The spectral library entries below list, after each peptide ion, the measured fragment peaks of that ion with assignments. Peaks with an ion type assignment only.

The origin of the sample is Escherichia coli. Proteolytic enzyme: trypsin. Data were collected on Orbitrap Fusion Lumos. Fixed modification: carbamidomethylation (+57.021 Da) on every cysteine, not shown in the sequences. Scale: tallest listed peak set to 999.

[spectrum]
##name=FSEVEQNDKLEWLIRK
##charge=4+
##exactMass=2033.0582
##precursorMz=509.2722
120.081 999 Imm-F
129.102 213 y1-H2O
159.092 286 Imm-W
207.113 463 a2
416.298 233 y3
529.383 323 y4
657.880 238 y10++
713.403 275 y11-NH3++
715.462 297 y5
721.911 306 y11++
777.426 183 y12-H2O++
777.928 190 y12-H2O++ iso1
786.432 292 y12++
786.933 347 y12++ iso1
835.966 343 y13++
836.465 453 y13++ iso1
844.506 205 y6
957.588 242 y7
Confidence: 0.99

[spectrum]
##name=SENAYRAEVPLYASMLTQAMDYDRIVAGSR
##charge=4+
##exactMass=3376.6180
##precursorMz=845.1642
136.076 455 Imm-Y
175.119 117 y1
183.149 281 int. PL-CO
189.087 82 a2
197.128 54 int. VP
207.113 69 int. AY-CO
211.144 273 int. PL
217.082 73 b2
230.113 57 int. TQ
235.107 53 int. AY
304.129 97 int. YAS-H2O
322.139 55 int. YAS
374.207 162 int. PLY
379.735 141 y7++
390.209 55 y4
445.245 76 int. PLYA
461.206 66 b8++
489.278 49 y5
518.780 343 y9++
559.267 213 b10++
576.294 60 y10++
602.362 78 y6
615.810 87 b11++
641.813 144 y11++
677.333 336 y12++
697.341 118 b12++
721.327 57 b6
732.855 166 b13++
741.361 237 y13++
758.464 129 y7
782.881 54 y14-H2O++
791.886 852 y14++
839.425 58 y15-H2O++
848.428 853 y15++
893.410 101 a8
913.948 331 y16++
921.406 562 b8
948.459 93 y17-H2O++
948.956 125 b17++
957.464 859 y17++
983.973 80 y18-H2O++
992.482 140 a9
992.983 592 y18++
1020.474 999 b9
1036.554 52 y9
1054.523 112 y28+++
1065.504 70 y19-H2O++
1066.010 110 y19-NH3++
1074.514 517 y19++
1131.057 116 y20++
1134.556 83 y10-NH3
1179.582 169 y21++
1202.616 143 a11
1230.612 543 b11
1265.594 60 y11-NH3
1336.635 54 y12-NH3
1393.679 92 b12
Confidence: 0.99

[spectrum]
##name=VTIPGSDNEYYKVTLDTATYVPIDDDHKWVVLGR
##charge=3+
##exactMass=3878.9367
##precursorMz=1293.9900
183.113 81 b2-H2O
201.123 136 b2
232.140 50 y2
296.197 239 b3-H2O
345.224 49 y3
357.140 86 int. PGSD
444.292 87 y4
497.800 95 y8++
543.361 60 y5
600.227 57 int. PGSDNE
612.829 45 y10++
670.340 40 b7
729.440 113 y6
775.410 588 y13++
824.944 113 y14++
857.537 64 y7
906.475 39 y15++
906.977 49 y15++ iso1
956.998 40 y16++
994.595 171 y8
1026.503 63 b19-NH3++
1100.555 40 y19++
1109.622 64 y9
1189.586 305 y31+++
1189.920 999 y31+++ iso1
1207.620 41 y21++
1208.121 90 y21++ iso1
1224.652 64 y10
1227.279 72 y32+++
1257.154 38 y22++
1288.317 42 parent-NH3+++
1339.674 74 y11
1402.739 37 y24++
1452.757 39 y12
1531.802 38 y13-H2O
1532.801 44 y13-H2O iso1
1549.812 911 y13
1648.882 90 y14
1649.884 113 y14 iso1
1775.372 84 y31-NH3++
1783.877 137 y31++
1784.377 396 y31++ iso1
Confidence: 0.99